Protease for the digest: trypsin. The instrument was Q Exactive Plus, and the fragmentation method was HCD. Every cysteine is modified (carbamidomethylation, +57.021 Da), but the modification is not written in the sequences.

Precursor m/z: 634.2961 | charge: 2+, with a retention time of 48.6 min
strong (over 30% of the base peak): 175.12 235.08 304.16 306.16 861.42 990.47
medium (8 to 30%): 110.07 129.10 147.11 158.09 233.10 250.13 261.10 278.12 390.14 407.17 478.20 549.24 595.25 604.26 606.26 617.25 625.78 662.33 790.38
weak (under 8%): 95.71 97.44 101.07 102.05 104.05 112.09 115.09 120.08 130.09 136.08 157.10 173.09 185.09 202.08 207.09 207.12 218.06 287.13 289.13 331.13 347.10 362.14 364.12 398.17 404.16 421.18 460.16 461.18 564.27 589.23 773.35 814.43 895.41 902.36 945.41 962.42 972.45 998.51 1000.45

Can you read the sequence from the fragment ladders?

Precursor m/z 634.2961, charge 2+, neutral mass 1266.578 Da.

Reading from the C-terminal end, the y series starts at water plus a proton (19.018):
y1 175.12: +156.10 = R
y2 306.16: +131.04 = M
y3 421.18: +115.02 = D
y4 549.24: +128.06 = Q
y5 662.33: +113.09 = L/I
y6 790.38: +128.05 = Q
y7 861.42: +71.04 = A
y8 990.47: +129.05 = E
The last y ion falls 277.11 short of MH+, which corresponds to a gap that may be N + Y (this step gives no order)

With a proton (1.007) as the starting point, the b ladder from the N-terminus reads:
b2 278.12: +277.11 = a gap that may be N + Y (this step gives no order)
b3 407.17: +129.05 = E
b4 478.20: +71.03 = A
b5 606.26: +128.06 = Q

Sequence with mass gaps: <gap 277.11>EAQLQDMR. L is written for L/I.

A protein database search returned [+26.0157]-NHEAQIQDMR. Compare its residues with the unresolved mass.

277.11 = [+26.0157]-NH (calculated 277.117)
The peptide's calculated mass is 1266.578 Da.

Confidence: fairly confident
Explained peaks:
Imm-Q: 101.07
Imm-E: 102.05
Imm-M: 104.05
Imm-H: 110.07
Imm-R-NH3: 112.09
y1-NH3: 158.09
y1: 175.12
a2: 250.13
b2-NH3: 261.10
b2: 278.12
y2-NH3: 289.13
y2: 306.16
b3-NH3: 390.14
y3-NH3: 404.16
b3: 407.17
y3: 421.18
b4-NH3: 461.18
b4: 478.20
y4: 549.24
y9++: 564.27
b5-NH3: 589.23
b5: 606.26
prec-NH3++: 625.78
y5: 662.33
y6-NH3: 773.35
y6: 790.38
y7: 861.42
b8-NH3: 945.41
y8-H2O: 972.45
y8: 990.47